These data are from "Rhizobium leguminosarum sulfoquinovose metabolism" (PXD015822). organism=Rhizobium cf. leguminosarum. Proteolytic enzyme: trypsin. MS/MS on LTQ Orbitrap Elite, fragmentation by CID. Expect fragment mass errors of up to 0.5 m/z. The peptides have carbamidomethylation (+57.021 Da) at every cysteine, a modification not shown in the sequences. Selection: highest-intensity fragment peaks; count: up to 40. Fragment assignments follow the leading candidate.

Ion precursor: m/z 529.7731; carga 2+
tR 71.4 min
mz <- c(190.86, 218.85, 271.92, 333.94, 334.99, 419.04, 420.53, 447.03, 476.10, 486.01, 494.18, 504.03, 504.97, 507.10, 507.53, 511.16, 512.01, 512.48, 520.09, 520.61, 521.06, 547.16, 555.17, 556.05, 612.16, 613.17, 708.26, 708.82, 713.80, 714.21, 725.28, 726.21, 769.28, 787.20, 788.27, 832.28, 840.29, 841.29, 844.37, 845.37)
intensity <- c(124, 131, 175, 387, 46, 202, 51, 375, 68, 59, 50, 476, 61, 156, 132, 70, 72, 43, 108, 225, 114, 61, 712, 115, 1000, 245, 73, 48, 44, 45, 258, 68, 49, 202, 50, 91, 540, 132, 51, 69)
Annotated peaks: 271.92 [y2 +PR]; 555.17 [y4 +PW]; 612.16 [y5 +G]; 725.28 [y6 +L]; 840.29 [y7 +D]; 420.53 [y7^2]; 494.18 [y8^2 +F]; 218.85 [b2 +AF]; 333.94 [b3 +D]; 447.03 [b4 +L]; 504.03 [b5 +G]; 787.20 [b7 +PW]; 708.26 [y6-NH3]; 486.01 [b5-H2O]; 769.28 [b7-H2O]; 190.86 [a2]; 419.04 [a4]; 476.10 [a5]; 520.61 [parent-H2O^2]; 504.97 [b5 isotope]; 556.05 [y4 isotope]; 613.17 [y5 isotope]; 726.21 [y6 isotope]; 788.27 [b7 isotope]; 841.29 [y7 isotope]
Top hit: AFDLGPWPR
Confidence in the match: almost certain
Mods: none | Precursor mass error: -2.7 ppm | Explained intensity: 84% | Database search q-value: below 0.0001 | Neutral mass: 1057.532 Da